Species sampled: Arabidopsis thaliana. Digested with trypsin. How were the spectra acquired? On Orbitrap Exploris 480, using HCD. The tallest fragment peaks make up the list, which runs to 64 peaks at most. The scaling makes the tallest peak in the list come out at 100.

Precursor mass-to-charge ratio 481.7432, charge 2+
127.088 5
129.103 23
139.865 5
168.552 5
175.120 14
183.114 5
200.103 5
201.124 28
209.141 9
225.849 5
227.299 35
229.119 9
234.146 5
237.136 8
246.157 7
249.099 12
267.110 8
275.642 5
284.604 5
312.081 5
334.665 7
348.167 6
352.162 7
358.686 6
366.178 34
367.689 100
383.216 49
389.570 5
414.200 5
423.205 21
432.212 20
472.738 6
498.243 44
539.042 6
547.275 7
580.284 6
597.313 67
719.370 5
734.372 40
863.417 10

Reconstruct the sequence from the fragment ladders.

The uncharged mass of the precursor at m/z 481.7432 (2+) is 961.472 Da.

Reading the y ions from the C-terminus, with water plus a proton (19.018) as the start:
y1 175.120: +156.102 = R
y2 246.157: +71.037 = A
y3 383.216: +137.059 = H
y4 498.243: +115.027 = D
y5 597.313: +99.070 = V
y6 734.372: +137.059 = H
y7 863.417: +129.045 = E
The last y ion falls 99.06 short of MH+, which corresponds to V

b fragments, read from the N-terminus, starting with one proton (1.007):
b2 229.119: +228.112 = a gap (could be D + L/I, or E + V, or M + P, in either order)
b3 366.178: +137.059 = H

Match: VEHVDHAR, calculated mass 961.473 Da.

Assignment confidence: almost certain, 99%
Annotation: 175.120 (y1+), 246.157 (y2+), 383.216 (y3+), 498.243 (y4+), 597.313 (y5+), 734.372 (y6+), 367.689 (y6++), 863.417 (y7+), 432.212 (y7++), 229.119 (b2+), 366.178 (b3+), 580.284 (y5-NH3+), 358.686 (y6-H2O++), 423.205 (y7-H2O++), 348.167 (b3-H2O+), 201.124 (a2+), 472.738 (prec-H2O++), 209.141 (int HV-CO), 237.136 (int HV), 249.099 (int EH-H2O), 267.110 (int EH), 352.162 (int HVD)